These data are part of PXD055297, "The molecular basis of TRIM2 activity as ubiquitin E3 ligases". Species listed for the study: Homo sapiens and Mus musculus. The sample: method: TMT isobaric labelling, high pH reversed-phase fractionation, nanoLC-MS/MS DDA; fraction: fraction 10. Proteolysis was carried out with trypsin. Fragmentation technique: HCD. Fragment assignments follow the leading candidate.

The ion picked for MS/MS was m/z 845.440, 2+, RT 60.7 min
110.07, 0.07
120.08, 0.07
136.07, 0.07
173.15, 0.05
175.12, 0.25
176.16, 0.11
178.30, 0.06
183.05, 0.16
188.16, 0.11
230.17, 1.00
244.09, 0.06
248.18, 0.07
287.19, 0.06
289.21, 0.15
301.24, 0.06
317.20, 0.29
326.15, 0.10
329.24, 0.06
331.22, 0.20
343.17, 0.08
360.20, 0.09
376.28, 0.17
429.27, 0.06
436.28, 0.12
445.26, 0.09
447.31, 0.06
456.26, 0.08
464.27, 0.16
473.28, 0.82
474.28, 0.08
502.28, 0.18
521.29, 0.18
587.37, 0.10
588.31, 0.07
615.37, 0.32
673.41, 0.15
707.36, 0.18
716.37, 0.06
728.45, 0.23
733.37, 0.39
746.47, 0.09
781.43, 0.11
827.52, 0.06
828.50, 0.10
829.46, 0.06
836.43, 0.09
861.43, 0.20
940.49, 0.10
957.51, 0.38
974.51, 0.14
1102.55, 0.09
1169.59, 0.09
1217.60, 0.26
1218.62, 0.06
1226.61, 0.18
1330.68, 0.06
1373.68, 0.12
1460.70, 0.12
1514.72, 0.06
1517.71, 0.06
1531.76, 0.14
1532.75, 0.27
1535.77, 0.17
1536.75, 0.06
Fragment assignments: 120.08 (immonium F), 175.12 (y1), 230.17 (intact tag), 244.09 (int. DQ), 289.21 (a1), 317.20 (b1), 343.17 (y3-NH3), 360.20 (y3), 436.28 (a2), 456.26 (y4-NH3), 464.27 (b2), 473.28 (y4), 521.29 (b3), 588.31 (y5), 716.37 (y6), 733.37 (b5), 829.46 (y7), 836.43 (precursor-H2O²⁺), 861.43 (b6), 940.49 (y8-NH3), 957.51 (y8), 974.51 (b7), 1169.59 (y10), 1217.60 (b9), 1226.61 (y11), 1330.68 (b10), 1373.68 (y12)
Proposed peptides:
#1 [+229.1629]-SFGPDQLQDLGQR (99%)
Elemental formula: C70[13C]4H117N20[15N]O24
Bonds covered: 10 of 12
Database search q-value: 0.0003
Source protein: Protein crumbs homolog 2 (Crb2, Q80YA8)
Species: Mus musculus
Measured neutral mass: 1688.865 Da
Peptide ends: one end was not made by the enzyme
Residues the ladder does not order: P4-D5, G11-Q12